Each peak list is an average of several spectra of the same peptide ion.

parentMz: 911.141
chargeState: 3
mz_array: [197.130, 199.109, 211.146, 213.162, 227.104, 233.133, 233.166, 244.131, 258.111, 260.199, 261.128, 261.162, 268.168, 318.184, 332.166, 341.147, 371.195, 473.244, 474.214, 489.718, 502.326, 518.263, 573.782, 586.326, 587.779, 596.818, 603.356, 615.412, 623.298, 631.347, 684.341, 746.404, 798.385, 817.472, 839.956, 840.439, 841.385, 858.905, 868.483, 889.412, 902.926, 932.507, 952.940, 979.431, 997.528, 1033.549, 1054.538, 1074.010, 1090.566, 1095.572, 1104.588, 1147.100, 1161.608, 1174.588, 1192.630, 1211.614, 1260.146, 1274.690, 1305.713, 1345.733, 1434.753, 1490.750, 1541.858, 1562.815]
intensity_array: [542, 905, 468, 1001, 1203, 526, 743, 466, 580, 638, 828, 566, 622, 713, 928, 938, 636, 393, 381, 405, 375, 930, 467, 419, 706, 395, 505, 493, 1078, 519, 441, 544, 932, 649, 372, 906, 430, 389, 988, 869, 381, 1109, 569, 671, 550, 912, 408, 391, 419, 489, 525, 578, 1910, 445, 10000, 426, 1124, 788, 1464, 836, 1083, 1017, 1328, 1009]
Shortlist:
#1 VLPENWWQHPVALGATDSDIEIIK - very strong, 99%
PTMs: none; Bond coverage: 15 of 23; Order not fixed by the main ion series: V1-L2, N5-Q8, P10-V11, S18-D19, E21-I22, I23-K24
Interpreted peaks: {"213.162": "b2", "260.199": "y2", "268.168": "internal PVA", "341.147": "internal PEN", "502.326": "y4", "615.412": "y5", "817.472": "y7", "839.956": "y16^2", "840.439": "y22^3", "932.507": "y8", "1033.549": "y9", "1104.588": "y10", "1147.100": "y20^2", "1161.608": "y11", "1211.614": "y21^2", "1260.146": "y22^2", "1274.690": "y12", "1345.733": "y13", "1541.858": "y15"}

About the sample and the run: The sample was sourced from Escherichia coli. For these spectra the fragmentation method was HCD.